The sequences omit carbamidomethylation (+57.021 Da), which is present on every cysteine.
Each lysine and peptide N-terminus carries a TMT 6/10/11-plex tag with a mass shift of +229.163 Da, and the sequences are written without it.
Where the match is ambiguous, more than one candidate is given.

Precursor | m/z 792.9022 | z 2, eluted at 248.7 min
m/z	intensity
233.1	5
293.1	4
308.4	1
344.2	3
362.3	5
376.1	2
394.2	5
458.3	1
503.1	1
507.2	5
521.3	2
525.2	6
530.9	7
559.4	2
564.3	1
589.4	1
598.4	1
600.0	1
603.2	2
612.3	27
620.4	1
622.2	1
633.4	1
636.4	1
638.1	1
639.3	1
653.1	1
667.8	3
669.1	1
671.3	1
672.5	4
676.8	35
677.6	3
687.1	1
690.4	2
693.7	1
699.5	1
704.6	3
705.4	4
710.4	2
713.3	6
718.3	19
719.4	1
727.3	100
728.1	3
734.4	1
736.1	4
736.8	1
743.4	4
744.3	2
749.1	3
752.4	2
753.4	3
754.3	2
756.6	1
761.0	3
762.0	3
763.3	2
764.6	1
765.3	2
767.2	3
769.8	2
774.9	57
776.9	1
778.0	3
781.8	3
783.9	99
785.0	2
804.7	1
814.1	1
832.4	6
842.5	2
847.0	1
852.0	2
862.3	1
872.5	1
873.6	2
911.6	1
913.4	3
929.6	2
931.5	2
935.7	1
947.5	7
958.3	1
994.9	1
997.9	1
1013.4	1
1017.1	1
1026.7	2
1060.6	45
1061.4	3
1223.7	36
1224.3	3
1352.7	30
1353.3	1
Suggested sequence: LDTLCDLYETL [confident]
PTMs: only the fixed ones | Elemental formula: C67[13C]4H114N13[15N]O24S | Theoretical neutral mass: 1583.7956 Da | Matched intensity: 40% | Bonds covered: 6 of 10 | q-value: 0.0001
Annotation:
233.1 y2
344.2 y3-H2O
362.3 y3
507.2 y4-H2O
525.2 y4
672.5 b4
753.4 y6
754.3 y6+i
783.9 prec-H2O^2
832.4 b5
913.4 y7
947.5 b6
1060.6 b7
1061.4 b7+i
1223.7 b8
1352.7 b9

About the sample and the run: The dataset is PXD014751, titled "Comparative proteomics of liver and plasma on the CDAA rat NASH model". The sample is from Rattus norvegicus. Sample details: strain: Han Wistar (RjHan:WI); time: 12 weeks on diet; diet: CDAA and CSAA animals mixed in one TMT plex. The proteins were cleaved with trypsin. The peptide ions were fragmented by CID; the mass spectrometer was Orbitrap Fusion Lumos. Fragment tolerance: 0.5 m/z.